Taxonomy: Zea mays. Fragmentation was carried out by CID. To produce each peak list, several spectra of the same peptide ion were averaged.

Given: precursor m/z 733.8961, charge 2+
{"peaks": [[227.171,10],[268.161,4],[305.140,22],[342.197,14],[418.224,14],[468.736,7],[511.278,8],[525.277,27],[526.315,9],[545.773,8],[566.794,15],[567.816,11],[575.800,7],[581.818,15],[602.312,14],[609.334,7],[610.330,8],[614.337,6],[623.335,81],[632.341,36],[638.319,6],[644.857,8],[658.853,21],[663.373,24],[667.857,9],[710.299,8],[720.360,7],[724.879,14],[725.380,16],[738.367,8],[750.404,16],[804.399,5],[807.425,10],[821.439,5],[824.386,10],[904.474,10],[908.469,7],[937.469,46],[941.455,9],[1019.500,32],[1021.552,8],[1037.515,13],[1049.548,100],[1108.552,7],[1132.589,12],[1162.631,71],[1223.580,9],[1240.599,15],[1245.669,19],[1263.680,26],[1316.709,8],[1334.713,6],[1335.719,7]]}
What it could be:
#1 IIDAIHSGELLTAN (99%)
Modified residues: none
Source protein: Phosphoenolpyruvate carboxykinase (ATP) (Q9SLZ0)
Residues: 578-591
Identified fragments: b10 (1049.548), b12-H2O^2 (623.335), b11 (1162.631), b12^2 (632.341), b10^2 (525.277), b12 (1263.680), b6 (663.373), y3 (305.140), b13-H2O^2 (658.853), b12-H2O (1245.669), b7 (750.404), parent-NH3^2 (725.380), y12 (1240.599), b11^2 (581.818), b3 (342.197), parent-H2O^2 (724.879), y4 (418.224), y10-NH3 (1037.515), b8 (807.425), b2 (227.171), y9 (941.455), b13^2 (667.857), y12-NH3 (1223.580), b5 (526.315), b13-H2O (1316.709), a10 (1021.552), b9^2 (468.736), b13 isotope (1335.719), y11-NH3 (1108.552), b13 (1334.713), y8 (804.399)